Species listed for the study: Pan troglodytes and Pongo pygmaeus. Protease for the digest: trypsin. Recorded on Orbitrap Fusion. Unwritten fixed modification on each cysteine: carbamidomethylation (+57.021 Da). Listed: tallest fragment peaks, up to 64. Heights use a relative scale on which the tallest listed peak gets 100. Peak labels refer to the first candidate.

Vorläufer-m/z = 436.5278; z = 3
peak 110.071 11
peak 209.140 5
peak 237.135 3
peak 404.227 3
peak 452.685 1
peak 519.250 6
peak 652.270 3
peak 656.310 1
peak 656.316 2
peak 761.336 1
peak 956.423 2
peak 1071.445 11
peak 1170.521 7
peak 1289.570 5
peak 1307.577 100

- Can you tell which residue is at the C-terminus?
  Residue: arginine (R).

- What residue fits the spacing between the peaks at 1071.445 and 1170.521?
  Gap of 99.076 observed, consistent with residue mass 99.068 for valine (V).

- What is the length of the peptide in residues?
  Length: 11 residues.

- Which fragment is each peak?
  110.071: immonium H
209.140: a2
237.135: b2
404.227: y3
452.685: b8 2+
519.250: y4
652.270: b6
656.310: y5
956.423: y8
1071.445: y9
1170.521: y10
1307.577: prec

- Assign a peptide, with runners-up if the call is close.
  HVDANDHDQTR (0.99)

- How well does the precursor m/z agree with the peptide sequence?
  The calculated m/z equals 436.5290; accordingly, the error equals -2.6 ppm.

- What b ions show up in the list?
  b2, b6 and b8.